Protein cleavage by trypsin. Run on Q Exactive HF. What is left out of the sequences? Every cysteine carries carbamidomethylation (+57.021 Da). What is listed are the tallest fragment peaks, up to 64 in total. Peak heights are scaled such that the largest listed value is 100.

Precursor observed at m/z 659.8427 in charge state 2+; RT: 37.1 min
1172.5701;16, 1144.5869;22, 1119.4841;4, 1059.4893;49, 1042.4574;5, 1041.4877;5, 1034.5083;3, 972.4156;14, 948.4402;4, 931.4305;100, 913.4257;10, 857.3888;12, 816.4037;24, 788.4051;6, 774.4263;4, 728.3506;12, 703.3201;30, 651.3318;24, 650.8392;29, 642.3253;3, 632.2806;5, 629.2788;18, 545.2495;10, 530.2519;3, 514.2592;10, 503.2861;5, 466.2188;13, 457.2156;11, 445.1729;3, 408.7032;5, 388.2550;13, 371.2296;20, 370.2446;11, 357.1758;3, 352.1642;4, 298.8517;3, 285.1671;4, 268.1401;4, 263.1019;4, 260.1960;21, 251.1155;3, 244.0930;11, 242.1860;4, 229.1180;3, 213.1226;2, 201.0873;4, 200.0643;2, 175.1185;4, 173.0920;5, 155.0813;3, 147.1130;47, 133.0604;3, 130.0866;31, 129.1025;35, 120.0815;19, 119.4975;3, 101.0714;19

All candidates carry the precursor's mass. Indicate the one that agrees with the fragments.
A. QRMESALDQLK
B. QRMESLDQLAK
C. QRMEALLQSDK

QRMESALDQLK, option A. The b and y ion matches total 18 for A, 7 for B and 6 for C.

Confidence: 99%
Identified fragments:
- a1, 101.0714
- y1-H2O, 129.1025
- y1-NH3, 130.0866
- y1, 147.1130
- internal-LD, 229.1180
- y2-H2O, 242.1860
- internal-DQ, 244.0930
- y2, 260.1960
- b2-NH3, 268.1401
- b2, 285.1671
- b6^2, 352.1642
- internal-LDQ, 357.1758
- y3-H2O, 370.2446
- y3-NH3, 371.2296
- y3, 388.2550
- b7^2, 408.7032
- b8-H2O^2, 457.2156
- b8^2, 466.2188
- y4, 503.2861
- b9^2, 530.2519
- b4, 545.2495
- b5, 632.2806
- prec-H2O^2, 650.8392
- prec-NH3^2, 651.3318
- b6, 703.3201
- y7, 774.4263
- a7, 788.4051
- b7, 816.4037
- b8-H2O, 913.4257
- b8, 931.4305
- y9, 1034.5083
- b9-H2O, 1041.4877
- b9-NH3, 1042.4574
- b9, 1059.4893
- b10, 1172.5701
Looks chimeric with: EAFDEVDMAHR, 2+, precursor 660.29. Ions: y1 175.1185, b2 201.0873, y4 514.2592, y5 629.2788, y6 728.3506, y7 857.3888, y8 972.4156, y9 1119.4841